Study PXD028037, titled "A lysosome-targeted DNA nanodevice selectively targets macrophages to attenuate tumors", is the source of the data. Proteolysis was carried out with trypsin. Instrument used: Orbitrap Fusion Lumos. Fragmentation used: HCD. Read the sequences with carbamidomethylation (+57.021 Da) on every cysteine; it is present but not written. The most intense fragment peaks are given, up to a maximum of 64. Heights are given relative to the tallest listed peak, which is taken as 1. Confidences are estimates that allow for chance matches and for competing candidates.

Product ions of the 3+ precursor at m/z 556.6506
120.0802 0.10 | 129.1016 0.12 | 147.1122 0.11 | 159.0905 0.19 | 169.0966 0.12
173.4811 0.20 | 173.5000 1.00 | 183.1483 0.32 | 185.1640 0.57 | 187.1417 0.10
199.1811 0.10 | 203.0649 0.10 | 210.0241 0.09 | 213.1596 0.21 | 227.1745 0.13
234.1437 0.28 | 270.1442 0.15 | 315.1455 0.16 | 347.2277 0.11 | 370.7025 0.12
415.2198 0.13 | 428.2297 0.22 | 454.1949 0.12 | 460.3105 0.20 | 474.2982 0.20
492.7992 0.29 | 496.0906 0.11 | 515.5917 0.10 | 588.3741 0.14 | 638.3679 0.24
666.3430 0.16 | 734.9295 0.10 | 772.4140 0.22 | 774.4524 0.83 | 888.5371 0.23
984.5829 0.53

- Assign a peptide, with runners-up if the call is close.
  LVDSPATPIWQLISK
Certainty: 99%
Runners-up: n/a

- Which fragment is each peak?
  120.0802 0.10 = none | 129.1016 0.12 = y1-H2O | 147.1122 0.11 = y1 | 159.0905 0.19 = Imm-W | 169.0966 0.12 = int PA
173.4811 0.20 = none | 173.5000 1.00 = none | 183.1483 0.32 = none | 185.1640 0.57 = a2 | 187.1417 0.10 = none
199.1811 0.10 = int LI-CO | 203.0649 0.10 = int DS | 210.0241 0.09 = none | 213.1596 0.21 = b2 | 227.1745 0.13 = int LI
234.1437 0.28 = y2 | 270.1442 0.15 = int PAT | 315.1455 0.16 = int WQ | 347.2277 0.11 = y3 | 370.7025 0.12 = none
415.2198 0.13 = b4 | 428.2297 0.22 = int IWQ | 454.1949 0.12 = none | 460.3105 0.20 = y4 | 474.2982 0.20 = none
492.7992 0.29 = y8²⁺ | 496.0906 0.11 = none | 515.5917 0.10 = none | 588.3741 0.14 = y5 | 638.3679 0.24 = int PIWQL
666.3430 0.16 = b7-H2O | 734.9295 0.10 = none | 772.4140 0.22 = none | 774.4524 0.83 = y6 | 888.5371 0.23 = none
984.5829 0.53 = y8